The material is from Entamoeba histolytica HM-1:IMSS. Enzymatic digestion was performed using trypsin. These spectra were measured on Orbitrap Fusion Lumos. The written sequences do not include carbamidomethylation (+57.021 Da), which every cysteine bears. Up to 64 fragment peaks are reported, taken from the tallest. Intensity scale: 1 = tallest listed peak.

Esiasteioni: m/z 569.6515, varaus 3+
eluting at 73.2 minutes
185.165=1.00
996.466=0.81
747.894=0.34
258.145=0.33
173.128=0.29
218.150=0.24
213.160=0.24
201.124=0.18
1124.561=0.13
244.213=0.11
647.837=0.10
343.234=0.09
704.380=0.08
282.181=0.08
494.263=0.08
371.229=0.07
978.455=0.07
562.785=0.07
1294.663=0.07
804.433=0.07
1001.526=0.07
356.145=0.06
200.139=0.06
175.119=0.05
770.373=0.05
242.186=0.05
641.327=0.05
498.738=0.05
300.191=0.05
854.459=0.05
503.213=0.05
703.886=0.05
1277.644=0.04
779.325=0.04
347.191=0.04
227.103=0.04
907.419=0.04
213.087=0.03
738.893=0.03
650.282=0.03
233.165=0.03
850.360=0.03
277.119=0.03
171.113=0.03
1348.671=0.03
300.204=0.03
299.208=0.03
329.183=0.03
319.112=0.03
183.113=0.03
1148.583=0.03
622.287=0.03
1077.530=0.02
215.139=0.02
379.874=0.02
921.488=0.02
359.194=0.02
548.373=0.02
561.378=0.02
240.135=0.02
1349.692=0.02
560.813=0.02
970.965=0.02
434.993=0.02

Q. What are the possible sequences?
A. VISIGLKPEEFFEAK
Confidence in the match: very high, 99%

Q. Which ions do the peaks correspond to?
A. 171.113 (internal IG), 185.165 (a2), 200.139 (y2-H2O), 201.124 (y2-NH3), 213.160 (b2), 218.150 (y2), 227.103 (internal PE), 240.135 (internal SIG-H2O), 242.186 (internal LK), 258.145 (internal SIG), 277.119 (internal EF), 282.181 (b3-H2O), 299.208 (internal GLK), 300.191 (b3), 329.183 (y3-H2O), 347.191 (y3), 356.145 (internal PEE), 371.229 (internal ISIG), 494.263 (y4), 498.738 (y8++), 503.213 (internal PEEF), 562.785 (y9++), 641.327 (y5), 647.837 (y11++), 650.282 (internal PEEFF), 704.380 (y12++), 738.893 (y13-H2O++), 747.894 (y13++), 770.373 (y6), 779.325 (internal PEEFFE), 804.433 (y14++), 978.455 (y8-H2O), 996.466 (y8), 1124.561 (y9), 1277.644 (y11-NH3), 1294.663 (y11)

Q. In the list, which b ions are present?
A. b2 and b3.

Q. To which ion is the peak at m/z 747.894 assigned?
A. m/z 747.894 represents y13++, namely the last 13 residues (SIGLKPEEFFEAK), charge 2+.